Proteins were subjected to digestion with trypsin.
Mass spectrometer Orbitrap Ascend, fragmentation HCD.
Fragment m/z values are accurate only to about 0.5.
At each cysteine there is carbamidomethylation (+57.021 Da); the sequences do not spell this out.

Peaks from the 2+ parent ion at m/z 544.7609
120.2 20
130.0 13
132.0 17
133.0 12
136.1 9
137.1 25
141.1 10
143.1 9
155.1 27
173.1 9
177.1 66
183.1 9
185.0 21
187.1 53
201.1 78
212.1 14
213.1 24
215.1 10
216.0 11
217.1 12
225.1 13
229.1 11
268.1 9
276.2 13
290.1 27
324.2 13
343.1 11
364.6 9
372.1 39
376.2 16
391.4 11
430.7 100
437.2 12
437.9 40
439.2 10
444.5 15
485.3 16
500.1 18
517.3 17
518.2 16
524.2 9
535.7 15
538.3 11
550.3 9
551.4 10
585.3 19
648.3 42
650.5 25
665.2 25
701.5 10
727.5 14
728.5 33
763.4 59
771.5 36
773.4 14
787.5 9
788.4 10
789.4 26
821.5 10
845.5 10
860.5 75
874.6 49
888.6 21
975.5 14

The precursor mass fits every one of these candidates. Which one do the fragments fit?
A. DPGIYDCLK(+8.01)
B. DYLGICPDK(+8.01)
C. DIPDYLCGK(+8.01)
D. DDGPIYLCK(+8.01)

The peptide is DIPDYLCGK(+8.01) (C). The b and y ions that match come to 5 for A, 1 for B, 10 for C and 1 for D.

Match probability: 0.99
Labelled peaks:
430.7	y7^2+
201.1	a2
860.5	y7
763.4	y6
648.3	y5
372.1	y3
155.1	y1
137.1	y1-H2O
485.3	y4
535.7	p-H2O^2+
212.1	y2
229.1	b2
136.1	imm Y